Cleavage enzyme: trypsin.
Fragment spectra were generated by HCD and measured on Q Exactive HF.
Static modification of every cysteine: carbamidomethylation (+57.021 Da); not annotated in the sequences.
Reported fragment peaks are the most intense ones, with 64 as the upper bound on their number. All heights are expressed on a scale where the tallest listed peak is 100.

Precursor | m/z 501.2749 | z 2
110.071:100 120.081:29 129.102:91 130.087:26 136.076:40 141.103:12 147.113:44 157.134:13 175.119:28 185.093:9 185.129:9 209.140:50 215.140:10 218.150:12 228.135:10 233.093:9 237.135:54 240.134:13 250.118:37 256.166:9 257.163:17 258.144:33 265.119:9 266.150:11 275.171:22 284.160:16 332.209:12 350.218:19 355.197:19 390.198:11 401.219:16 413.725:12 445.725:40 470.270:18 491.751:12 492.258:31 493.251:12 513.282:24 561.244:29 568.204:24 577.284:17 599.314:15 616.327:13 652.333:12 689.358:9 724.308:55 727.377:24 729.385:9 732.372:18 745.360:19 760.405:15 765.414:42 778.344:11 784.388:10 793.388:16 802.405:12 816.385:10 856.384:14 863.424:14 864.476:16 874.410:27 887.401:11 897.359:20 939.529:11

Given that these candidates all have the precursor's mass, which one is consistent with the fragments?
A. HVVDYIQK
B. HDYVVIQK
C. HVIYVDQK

HVIYVDQK, choice C. Counting the matched b and y ions gives 6 for A, 4 for B and 10 for C.

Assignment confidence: 99%
What each peak is:
- 110.071: imm(H)
- 129.102: y1-18
- 130.087: y1-17
- 136.076: imm(Y)
- 147.113: y1
- 209.140: a2
- 237.135: b2
- 257.163: y2-18
- 258.144: y2-17
- 275.171: y2
- 332.209: b3-18
- 350.218: b3
- 390.198: y3
- 513.282: b4
- 652.333: y5
- 727.377: b6
- 765.414: y6
- 864.476: y7